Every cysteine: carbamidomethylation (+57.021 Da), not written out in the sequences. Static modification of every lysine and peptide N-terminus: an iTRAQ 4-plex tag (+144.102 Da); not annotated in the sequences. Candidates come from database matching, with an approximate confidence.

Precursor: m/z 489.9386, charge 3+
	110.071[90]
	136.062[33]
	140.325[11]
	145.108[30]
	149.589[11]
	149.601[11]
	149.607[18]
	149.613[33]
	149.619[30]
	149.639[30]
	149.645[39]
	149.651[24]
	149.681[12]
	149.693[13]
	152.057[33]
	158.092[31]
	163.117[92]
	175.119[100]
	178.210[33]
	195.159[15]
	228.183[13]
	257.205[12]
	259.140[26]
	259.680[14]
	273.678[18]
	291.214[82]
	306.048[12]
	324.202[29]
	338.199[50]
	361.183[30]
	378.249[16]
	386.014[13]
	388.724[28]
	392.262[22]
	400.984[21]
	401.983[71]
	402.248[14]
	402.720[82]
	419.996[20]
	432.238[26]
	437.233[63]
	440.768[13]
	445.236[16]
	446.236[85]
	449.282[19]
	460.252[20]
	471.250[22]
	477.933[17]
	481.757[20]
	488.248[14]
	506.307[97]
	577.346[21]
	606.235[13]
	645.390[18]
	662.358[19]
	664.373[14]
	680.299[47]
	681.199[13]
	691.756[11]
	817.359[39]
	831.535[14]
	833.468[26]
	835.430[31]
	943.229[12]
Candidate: KEEESAGGTK
Conf.: near certain
Mods: only the fixed ones; Calculated monoisotopic mass: 1466.7942 Da; Precursor neutral mass: 1466.794 Da
Peak annotations: 145.108: tag ion, 273.678: b2++, 291.214: y1, 338.199: b3++, 392.262: y2, 402.720: b4++, 437.233: b5-H2O++, 446.236: b5++, 449.282: y3, 481.757: b6++, 506.307: y4, 577.346: y5, 664.373: y6

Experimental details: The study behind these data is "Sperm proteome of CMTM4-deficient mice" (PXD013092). The analysed material came from Mus musculus. Proteolytic enzyme: trypsin. The instrument in this experiment was Q Exactive.